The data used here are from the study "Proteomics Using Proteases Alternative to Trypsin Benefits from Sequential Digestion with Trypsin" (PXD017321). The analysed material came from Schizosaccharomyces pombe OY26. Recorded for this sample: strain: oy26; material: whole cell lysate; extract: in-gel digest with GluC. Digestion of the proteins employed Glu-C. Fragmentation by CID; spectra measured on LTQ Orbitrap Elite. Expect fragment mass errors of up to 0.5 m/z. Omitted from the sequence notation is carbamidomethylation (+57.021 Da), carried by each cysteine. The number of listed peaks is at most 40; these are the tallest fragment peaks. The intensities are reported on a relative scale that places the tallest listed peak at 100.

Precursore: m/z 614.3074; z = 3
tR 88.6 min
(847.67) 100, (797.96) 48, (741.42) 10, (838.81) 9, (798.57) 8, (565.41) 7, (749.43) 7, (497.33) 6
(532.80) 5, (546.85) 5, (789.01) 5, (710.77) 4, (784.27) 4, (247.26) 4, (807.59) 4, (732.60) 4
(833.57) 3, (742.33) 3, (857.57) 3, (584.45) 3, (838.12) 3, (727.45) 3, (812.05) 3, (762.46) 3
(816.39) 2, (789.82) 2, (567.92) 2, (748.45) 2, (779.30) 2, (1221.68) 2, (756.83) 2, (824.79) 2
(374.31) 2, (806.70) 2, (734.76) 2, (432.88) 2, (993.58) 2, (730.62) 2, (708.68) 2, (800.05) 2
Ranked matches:
1) AVANHGSVAADVEPYLVE (confidence 0.90)
Modifications: none
Calculated monoisotopic mass: 1839.9003 Da
Precursor error: +0.0 ppm
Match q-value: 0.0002
Protein's organism: Schizosaccharomyces pombe
Neutral mass: 1839.900 Da
Residues the ladder does not order: A1-A9, A10-D11, P14-Y15
Matched peaks: y2 (247.26) | b11++ (497.33) | b12++ (546.85) | b15++ (741.42) | y6 (749.43) | b16-H2O++ (789.01) | b16++ (797.96) | b9 (807.59) | b17-H2O++ (838.81) | b17++ (847.67) | b11 (993.58) | b13 (1221.68)